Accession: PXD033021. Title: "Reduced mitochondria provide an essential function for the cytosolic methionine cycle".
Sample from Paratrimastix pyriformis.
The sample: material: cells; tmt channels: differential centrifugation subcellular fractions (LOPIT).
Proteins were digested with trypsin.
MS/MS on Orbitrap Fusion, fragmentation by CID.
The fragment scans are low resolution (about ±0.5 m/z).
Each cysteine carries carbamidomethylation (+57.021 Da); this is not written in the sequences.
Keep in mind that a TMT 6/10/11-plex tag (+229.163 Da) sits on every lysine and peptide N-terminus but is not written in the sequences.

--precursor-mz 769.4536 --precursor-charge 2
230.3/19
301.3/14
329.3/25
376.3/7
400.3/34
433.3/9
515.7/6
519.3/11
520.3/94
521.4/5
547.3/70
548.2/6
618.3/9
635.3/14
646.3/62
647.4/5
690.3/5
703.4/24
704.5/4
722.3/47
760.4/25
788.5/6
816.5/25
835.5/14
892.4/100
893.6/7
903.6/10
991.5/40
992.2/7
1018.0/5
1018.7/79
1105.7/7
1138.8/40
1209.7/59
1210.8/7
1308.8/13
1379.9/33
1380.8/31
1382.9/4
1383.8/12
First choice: VAFVGLSDSGK [confident, 99%]
Modifications: only the fixed ones
Precursor error: +0.6 ppm
Intensity explained: 86%
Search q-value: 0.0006
Protein: Signal recognition particle receptor subunit beta (PAPYR_1395, A0ABQ8USW6)
Taxon: Paratrimastix pyriformis
Neutral mass: 1536.893 Da
Residues the ladder does not order: none
Peaks accounted for:
y1+	376.3
y2+	433.3
y3+	520.3
y4+	635.3
y5+	722.3
y6+	835.5
y7+	892.4
y8+	991.5
y9+	1138.8
y10+	1209.7
b1+	329.3
b2+	400.3
b3+	547.3
b4+	646.3
b5+	703.4
b6+	816.5
b7+	903.6
b8+	1018.7
b9+	1105.7
a1+	301.3
a3+	519.3
a6+	788.5
y4-NH3+ or a4+	618.3
parent-H2O++	760.4
y3+ isotope	521.4
b3+ isotope	548.2
b4+ isotope	647.4
y7+ isotope	893.6
y10+ isotope	1210.8